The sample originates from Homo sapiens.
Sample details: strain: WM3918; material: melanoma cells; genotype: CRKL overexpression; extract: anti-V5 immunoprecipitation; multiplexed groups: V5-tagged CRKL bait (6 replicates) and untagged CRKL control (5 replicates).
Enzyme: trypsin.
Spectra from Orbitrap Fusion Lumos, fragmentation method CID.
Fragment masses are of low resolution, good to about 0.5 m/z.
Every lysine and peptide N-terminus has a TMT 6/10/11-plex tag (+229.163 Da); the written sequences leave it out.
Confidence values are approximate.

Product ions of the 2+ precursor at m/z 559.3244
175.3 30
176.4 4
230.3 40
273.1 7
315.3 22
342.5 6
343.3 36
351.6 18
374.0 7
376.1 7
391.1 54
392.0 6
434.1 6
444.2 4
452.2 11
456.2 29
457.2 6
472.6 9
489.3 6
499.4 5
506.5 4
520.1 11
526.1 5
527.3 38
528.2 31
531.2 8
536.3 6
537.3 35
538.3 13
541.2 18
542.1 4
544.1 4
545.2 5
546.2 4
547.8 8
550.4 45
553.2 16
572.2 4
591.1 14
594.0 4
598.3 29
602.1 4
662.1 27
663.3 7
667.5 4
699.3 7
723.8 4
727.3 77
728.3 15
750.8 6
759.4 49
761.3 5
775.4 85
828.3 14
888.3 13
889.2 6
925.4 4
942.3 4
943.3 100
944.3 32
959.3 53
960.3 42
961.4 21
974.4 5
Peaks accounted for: y3 +TDR at 391.1; y4 +E at 520.1; y5 +A at 591.1; y6 +A at 662.1; y7 +L at 775.4; b1 +I at 343.3; b2 +L at 456.2; b3 +A at 527.3; b4 +A at 598.3; b5 +E at 727.3; b6 +T at 828.3; b7 +D at 943.3; y2-NH3 at 273.1; y3-NH3 at 374.0; b7-H2O at 925.4; a1 at 315.3; a5 at 699.3; prec-H2O++ at 550.4; y3 13C at 392.0; b2 13C at 457.2; y6 13C at 663.3; b5 13C at 728.3; b7 13C at 944.3
Assignment: ILAAETDR
Est. probability: 99%
Close rivals: none
Formula: C45[13C]4H85N12[15N]O16 | Calculated mass: 1116.6342 Da | Precursor mass error: +0.1 ppm | Intensity explained: 56% | Cleavages seen: 7 of 7 | From protein: DNA-directed RNA polymerase I subunit RPA49 (POLR1E, Q9GZS1) | Protein positions: 59-66 | Measured neutral mass: 1116.634 Da